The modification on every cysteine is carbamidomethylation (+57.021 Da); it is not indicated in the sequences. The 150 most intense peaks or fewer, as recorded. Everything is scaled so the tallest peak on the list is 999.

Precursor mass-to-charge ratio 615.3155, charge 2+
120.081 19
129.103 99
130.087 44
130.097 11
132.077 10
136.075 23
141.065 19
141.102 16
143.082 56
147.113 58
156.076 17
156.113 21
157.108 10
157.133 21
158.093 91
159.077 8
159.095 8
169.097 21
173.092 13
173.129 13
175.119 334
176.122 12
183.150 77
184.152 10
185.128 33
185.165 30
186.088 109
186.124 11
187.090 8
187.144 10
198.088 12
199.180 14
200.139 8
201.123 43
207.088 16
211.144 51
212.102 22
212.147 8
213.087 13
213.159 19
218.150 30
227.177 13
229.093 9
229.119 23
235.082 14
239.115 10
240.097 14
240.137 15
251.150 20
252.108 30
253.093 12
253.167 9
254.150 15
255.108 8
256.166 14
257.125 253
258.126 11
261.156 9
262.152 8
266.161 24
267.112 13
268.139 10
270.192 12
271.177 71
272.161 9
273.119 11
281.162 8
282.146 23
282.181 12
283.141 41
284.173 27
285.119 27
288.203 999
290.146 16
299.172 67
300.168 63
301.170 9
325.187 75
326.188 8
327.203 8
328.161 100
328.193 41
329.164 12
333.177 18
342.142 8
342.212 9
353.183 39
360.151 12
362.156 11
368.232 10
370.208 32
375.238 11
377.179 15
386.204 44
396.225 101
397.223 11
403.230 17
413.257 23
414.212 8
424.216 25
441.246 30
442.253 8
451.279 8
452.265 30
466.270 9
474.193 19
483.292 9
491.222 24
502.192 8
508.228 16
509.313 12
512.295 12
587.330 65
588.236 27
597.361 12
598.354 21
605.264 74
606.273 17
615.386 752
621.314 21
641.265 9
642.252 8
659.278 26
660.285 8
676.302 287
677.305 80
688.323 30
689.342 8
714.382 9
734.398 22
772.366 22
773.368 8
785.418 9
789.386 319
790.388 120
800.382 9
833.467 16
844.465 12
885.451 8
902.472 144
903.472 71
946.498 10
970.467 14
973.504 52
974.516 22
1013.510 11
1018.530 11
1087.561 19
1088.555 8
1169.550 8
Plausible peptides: {"AANALIANNSDR": "99%"}
Modifications: none | Calculated mass: 1228.6160 Da | Matched intensity: 38% | Cleavages seen: 10 of 11 | From protein: DNA helicase II (uvrD, B4F1Y1) | Protein positions: 292-303 | Taxon: Proteus mirabilis | Precursor neutral mass: 1228.616 Da | Order not shown by the fragments: none
Peak assignments: [(175.119, "y1"), (789.386, "y7"), (676.302, "y6"), (257.125, "b3"), (902.472, "y8"), (790.388, "y7 isotope"), (328.161, "b4"), (158.093, "y1-NH3"), (677.305, "y6 isotope"), (605.264, "y5"), (903.472, "y8 isotope"), (299.172, "internal NAL"), (300.168, "a4"), (143.082, "b2"), (973.504, "y9"), (370.208, "internal ANAL"), (441.246, "b5"), (588.236, "y5-NH3"), (659.278, "y6-NH3"), (424.216, "b5-NH3"), (491.222, "y4"), (772.366, "y7-NH3"), (474.193, "y4-NH3"), (290.146, "y2"), (377.179, "y3"), (240.097, "b3-NH3"), (329.164, "b4 isotope"), (360.151, "y3-NH3"), (176.122, "y1 isotope"), (273.119, "y2-NH3"), (258.126, "b3 isotope"), (157.108, "y1-H2O"), (239.115, "b3-H2O"), (301.170, "a4 isotope"), (885.451, "y8-NH3"), (159.095, "y1-NH3 isotope"), (773.368, "y7-NH3 isotope"), (442.253, "b5 isotope"), (660.285, "y6-NH3 isotope")]
Probable co-eluting peptide: HNQQILVLHK, 2+, precursor 615.36. Ions: y1 147.113, b2 252.108, y2 284.173, b4 508.228, b5 621.314, b6 734.398, b7 833.467

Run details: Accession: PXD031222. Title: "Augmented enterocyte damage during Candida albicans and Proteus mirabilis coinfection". Species in the dataset: Candida albicans and Proteus mirabilis HI4320. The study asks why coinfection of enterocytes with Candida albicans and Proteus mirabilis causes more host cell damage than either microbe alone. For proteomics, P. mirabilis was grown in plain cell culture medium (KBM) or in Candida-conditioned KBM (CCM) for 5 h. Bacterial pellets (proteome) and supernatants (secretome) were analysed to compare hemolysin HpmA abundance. Recorded for this sample: strain: HI4320; medium: KBM cell culture medium; treatment: none (unconditioned medium); time: 5 h. Digestion: trypsin. These spectra were measured on Q Exactive HF.